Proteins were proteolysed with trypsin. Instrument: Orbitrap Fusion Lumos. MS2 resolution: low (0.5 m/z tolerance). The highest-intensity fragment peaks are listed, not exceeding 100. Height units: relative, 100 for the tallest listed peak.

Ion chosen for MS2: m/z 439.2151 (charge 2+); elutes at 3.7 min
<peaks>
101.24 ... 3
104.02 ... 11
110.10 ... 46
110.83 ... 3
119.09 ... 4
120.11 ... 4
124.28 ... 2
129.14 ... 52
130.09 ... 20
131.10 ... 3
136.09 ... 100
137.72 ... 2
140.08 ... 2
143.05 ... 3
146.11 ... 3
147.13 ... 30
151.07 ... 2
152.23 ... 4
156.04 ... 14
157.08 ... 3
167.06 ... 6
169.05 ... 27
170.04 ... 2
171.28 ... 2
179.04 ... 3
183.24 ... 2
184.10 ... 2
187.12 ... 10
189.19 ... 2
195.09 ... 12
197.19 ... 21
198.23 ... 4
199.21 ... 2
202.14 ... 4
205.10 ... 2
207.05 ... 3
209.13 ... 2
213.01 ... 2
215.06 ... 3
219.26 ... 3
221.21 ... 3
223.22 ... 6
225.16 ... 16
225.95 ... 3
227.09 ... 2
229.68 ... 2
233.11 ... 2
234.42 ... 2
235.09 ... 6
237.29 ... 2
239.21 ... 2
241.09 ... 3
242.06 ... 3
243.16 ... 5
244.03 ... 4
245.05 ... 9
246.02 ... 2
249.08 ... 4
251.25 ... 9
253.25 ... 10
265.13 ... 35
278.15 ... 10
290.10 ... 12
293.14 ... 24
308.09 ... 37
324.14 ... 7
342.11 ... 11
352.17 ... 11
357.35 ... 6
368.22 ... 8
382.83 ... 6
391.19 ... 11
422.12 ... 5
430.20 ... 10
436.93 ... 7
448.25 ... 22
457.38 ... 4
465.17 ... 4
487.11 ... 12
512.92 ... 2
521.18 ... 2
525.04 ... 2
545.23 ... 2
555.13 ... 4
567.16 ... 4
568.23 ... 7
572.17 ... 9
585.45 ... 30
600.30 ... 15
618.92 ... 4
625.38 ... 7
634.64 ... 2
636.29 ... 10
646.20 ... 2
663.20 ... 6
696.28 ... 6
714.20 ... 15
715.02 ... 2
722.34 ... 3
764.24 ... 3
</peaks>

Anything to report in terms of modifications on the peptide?
Nope.

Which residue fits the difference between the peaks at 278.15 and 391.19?
Spacing 113.04 -> leucine or isoleucine (L/I), residue mass 113.08.

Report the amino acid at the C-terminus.
Lysine (K).

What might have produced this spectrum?
- YEHGLMK, probability 99%

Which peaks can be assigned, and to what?
129.14 (y1-H2O), 110.10 (imm(H)), 265.13 (a2), 147.13 (y1), 585.45 (y5), 293.14 (b2), 448.25 (y4), 600.30 (b5), 487.11 (b4), 104.02 (imm(M)), 391.19 (y3), 430.20 (b3), 278.15 (y2)

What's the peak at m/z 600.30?
The ion b5 accounts for m/z 600.30: the first 5 residues (YEHGL), charge 1+.